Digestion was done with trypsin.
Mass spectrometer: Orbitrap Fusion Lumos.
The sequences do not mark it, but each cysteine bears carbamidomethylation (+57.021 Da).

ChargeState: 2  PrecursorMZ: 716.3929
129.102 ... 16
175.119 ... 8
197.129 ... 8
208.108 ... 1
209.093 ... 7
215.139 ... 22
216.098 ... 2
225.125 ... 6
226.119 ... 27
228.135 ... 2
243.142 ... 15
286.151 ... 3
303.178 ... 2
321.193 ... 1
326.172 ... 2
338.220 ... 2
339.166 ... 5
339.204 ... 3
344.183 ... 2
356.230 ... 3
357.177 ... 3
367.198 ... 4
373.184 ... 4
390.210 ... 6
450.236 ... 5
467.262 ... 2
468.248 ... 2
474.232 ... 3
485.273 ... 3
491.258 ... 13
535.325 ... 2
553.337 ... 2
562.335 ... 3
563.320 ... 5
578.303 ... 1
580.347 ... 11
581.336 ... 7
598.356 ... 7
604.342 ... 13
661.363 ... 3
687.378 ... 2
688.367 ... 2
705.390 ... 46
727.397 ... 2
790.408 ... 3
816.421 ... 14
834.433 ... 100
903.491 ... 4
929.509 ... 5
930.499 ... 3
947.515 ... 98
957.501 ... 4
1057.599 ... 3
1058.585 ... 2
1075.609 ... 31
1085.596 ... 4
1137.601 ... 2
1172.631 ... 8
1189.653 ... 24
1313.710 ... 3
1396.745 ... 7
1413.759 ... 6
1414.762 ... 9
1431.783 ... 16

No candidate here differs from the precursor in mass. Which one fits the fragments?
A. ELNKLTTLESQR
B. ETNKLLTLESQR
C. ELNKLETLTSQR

ELNKLETLTSQR, labeled C.

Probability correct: 99%
Peak labels: 175.119: y1, 303.178: y2, 390.210: y3, 491.258: y4, 604.342: y5, 705.390: y6, 834.433: y7, 947.515: y8, 1075.609: y9, 1189.653: y10, 357.177: b3, 485.273: b4, 598.356: b5, 727.397: b6, 286.151: y2-NH3, 373.184: y3-NH3, 474.232: y4-NH3, 687.378: y6-H2O, 688.367: y6-NH3, 816.421: y7-H2O, 929.509: y8-H2O, 1057.599: y9-H2O, 1058.585: y9-NH3, 1172.631: y10-NH3, 225.125: b2-H2O, 339.166: b3-H2O, 467.262: b4-H2O, 468.248: b4-NH3, 580.347: b5-H2O, 581.336: b5-NH3, 215.139: a2, 1431.783: p, 216.098: internal SQ, 228.135: internal LN, 326.172: internal LET-H2O, 344.183: internal LET, 356.230: internal LNK